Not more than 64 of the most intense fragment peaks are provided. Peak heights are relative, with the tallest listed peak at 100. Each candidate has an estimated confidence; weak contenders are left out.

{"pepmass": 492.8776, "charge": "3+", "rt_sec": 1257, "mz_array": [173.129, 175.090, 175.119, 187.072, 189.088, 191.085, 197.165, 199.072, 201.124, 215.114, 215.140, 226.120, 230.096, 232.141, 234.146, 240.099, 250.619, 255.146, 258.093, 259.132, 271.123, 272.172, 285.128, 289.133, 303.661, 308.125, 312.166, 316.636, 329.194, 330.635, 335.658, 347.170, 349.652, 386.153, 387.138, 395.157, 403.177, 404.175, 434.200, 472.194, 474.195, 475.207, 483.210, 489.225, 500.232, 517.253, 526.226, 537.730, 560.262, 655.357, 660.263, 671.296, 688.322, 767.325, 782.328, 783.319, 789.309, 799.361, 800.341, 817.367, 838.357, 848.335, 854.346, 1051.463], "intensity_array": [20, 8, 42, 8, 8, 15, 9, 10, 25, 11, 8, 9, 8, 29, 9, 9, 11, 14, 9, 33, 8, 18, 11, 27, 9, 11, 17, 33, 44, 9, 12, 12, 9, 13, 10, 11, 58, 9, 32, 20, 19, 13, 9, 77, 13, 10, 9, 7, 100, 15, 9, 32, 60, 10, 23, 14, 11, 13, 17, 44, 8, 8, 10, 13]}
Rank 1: C(+57.02)KNPC(+57.02)EQAC(+57.02)GPR
Estimated confidence: confident, 99%
Could also be: none
Mods: carbamidomethylation on C1, carbamidomethylation on C5 and carbamidomethylation on C9
Monoisotopic mass: 1475.6068 Da
Cleavages seen: 10 of 11
Source protein: Dumpy (692894, A0A8R2QU45)
Observed mass: 1475.611 Da
Residues whose order the peaks leave open: C1-K2
Explained peaks: y1 at 175.12, y2 at 272.17, y3 at 329.19, y4 at 489.23, y5 at 560.26, y6 at 688.32, y7 at 817.37, y9++ at 537.73, b2 at 289.13, b3 at 403.18, b4 at 500.23, b4++ at 250.62, b5 at 660.26, b5++ at 330.64, b6 at 789.31, b6++ at 395.16, y2-NH3 at 255.15, y3-NH3 at 312.17, y4-NH3 at 472.19, y6-NH3 at 671.30, y7-H2O at 799.36, y7-NH3 at 800.34, b2-H2O at 271.12, b3-NH3 at 386.15, b4-NH3 at 483.21, internal PC(+57.02)-CO at 230.10, internal PC(+57.02) at 258.09, internal PC(+57.02)E at 387.14

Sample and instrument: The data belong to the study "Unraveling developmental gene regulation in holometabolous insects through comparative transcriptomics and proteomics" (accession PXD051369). Sample source (organism): Bombyx mori. Developmental time course of the silkworm Bombyx mori covering egg, larval, pupal and adult stages, profiled by paired proteomics and 3' RNA-seq from the same whole-animal samples. Five pooled replicates per timepoint were measured by label-free single-shot proteomics to characterise stage-specific protein dynamics and compare them with transcripts and with Drosophila melanogaster. Sample details: material: whole animal; time: pupa, day 3 post-pupation; stage: pupa. The protease here was trypsin. Instrument and fragmentation method: Orbitrap Exploris 480, HCD.